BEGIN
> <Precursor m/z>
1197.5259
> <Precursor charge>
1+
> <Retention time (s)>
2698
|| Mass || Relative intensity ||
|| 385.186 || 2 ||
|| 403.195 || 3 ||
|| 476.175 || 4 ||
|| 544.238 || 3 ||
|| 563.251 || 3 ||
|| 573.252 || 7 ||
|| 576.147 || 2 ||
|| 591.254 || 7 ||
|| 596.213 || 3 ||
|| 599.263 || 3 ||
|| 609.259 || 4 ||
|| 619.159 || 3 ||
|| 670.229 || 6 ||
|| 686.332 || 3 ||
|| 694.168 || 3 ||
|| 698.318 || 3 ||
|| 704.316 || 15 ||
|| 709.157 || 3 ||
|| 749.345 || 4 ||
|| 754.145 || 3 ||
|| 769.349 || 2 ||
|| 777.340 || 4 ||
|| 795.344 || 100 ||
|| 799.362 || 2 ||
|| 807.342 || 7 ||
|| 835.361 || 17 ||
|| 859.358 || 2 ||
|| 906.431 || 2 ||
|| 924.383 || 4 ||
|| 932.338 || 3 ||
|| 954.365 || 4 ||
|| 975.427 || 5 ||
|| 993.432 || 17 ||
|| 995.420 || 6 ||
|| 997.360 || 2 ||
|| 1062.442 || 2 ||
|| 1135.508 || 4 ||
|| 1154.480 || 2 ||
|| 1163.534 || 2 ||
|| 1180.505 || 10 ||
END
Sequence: TTAEPGFMGTW
Estimated confidence: very high, 99%
Formula: C54H76N12O17S
Error: +1.2 ppm
Matched intensity: 65%
Backbone bonds with an ion: 6 of 10
Peak assignments: 795.344 y7; 835.361 b8; 993.432 b10; 704.316 b7; 1180.505 precursor-NH3; 591.254 int. PGFMGT; 995.420 y9; 975.427 b10-H2O; 924.383 y8; 777.340 y7-H2O

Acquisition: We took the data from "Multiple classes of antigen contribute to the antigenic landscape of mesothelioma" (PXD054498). The biological source of the sample is Homo sapiens. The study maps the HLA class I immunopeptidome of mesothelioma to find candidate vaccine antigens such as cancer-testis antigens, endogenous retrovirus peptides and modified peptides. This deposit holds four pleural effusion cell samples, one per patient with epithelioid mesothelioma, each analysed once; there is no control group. Recorded for this sample: material: pleural effusion cells; clinical group: epithelioid malignant pleural mesothelioma; extract: HLA class I peptides (W6/32 immunoprecipitation). Take into account that no protease digestion was applied to these peptides. For these measurements the instrument was Bruker Daltonics timsTOF series.